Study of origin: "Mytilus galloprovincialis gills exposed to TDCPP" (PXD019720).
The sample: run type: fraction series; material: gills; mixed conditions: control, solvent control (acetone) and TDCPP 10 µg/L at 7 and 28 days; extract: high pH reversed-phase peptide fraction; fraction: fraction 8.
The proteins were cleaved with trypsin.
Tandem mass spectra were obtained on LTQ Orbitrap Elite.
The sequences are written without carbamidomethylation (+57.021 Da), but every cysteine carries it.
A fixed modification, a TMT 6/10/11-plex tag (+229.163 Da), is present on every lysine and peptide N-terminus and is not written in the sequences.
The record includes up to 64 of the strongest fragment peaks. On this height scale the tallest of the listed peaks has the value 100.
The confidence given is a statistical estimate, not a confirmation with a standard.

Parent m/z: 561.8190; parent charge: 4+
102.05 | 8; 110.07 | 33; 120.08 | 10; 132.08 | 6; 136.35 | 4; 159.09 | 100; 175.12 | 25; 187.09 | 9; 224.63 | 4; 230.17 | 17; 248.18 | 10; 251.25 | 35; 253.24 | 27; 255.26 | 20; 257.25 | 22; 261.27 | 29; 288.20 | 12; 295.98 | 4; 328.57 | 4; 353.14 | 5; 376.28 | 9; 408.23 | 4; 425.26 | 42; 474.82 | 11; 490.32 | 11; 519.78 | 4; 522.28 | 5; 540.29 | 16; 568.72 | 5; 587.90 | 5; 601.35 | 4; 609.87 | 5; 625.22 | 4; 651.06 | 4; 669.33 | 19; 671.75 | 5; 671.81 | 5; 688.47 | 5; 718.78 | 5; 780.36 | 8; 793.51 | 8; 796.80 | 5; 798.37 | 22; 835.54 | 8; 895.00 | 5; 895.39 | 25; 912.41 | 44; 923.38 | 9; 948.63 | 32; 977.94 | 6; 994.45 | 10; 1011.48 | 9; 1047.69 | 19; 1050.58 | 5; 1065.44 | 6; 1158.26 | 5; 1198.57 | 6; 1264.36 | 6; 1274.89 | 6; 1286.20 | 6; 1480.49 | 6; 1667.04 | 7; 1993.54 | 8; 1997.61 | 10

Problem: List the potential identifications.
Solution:
#1 KTFLVWVNEEDHLR - 99%

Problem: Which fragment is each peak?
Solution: {"102.05": "imm E", "110.07": "imm H", "120.08": "imm F", "159.09": "imm W", "175.12": "y1", "230.17": "tag ion", "288.20": "y2", "408.23": "y3-NH3", "425.26": "y3", "474.82": "b4^2+", "522.28": "y4-H2O", "540.29": "y4", "669.33": "y5", "688.47": "b2", "780.36": "y6-H2O", "798.37": "y6", "835.54": "b3", "895.39": "y7-NH3", "912.41": "y7", "948.63": "b4", "994.45": "y8-NH3", "1011.48": "y8", "1047.69": "b5"}

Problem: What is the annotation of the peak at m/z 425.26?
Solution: The peak at m/z 425.26 is the ion y3, which here means the last 3 residues (HLR), charge 1+.